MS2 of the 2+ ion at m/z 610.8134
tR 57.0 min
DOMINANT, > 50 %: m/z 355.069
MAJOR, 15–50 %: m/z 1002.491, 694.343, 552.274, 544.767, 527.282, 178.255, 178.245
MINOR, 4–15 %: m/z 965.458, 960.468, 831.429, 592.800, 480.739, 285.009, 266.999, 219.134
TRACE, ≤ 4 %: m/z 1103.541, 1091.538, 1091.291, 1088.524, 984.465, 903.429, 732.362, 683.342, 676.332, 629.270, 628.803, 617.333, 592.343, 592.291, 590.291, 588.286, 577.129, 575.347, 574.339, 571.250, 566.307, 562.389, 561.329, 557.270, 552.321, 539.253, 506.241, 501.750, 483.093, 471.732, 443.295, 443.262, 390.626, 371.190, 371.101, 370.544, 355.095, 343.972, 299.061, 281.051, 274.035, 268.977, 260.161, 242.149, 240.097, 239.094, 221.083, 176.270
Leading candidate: ALADGVTM[Oxidation]QVTV (0.99)
Modifications: oxidation on M8; Chemical formula: C51H89N13O19S; Calculated mass: 1219.6118 Da; Share of listed intensity explained: 23%; From protein: Coatomer subunit gamma-2 (COPG2, Q9UBF2); Precursor neutral mass: 1219.612 Da; Residues the ladder does not order: A1-A3, G5-V6, T7-Q9
What each peak is: 219.134 (y2); 371.190 (b4); 527.282 (b6); 676.332 (y6-18); 694.343 (y6); 903.429 (b9); 965.458 (y9); 1002.491 (b10); 1103.541 (b11)

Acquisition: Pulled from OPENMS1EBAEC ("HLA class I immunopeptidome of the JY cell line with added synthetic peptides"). Sampled organism(s): Homo sapiens. Experimental condition: strain: JY cell line. The peptides were measured without protease digestion. Peptide fragmentation: CID.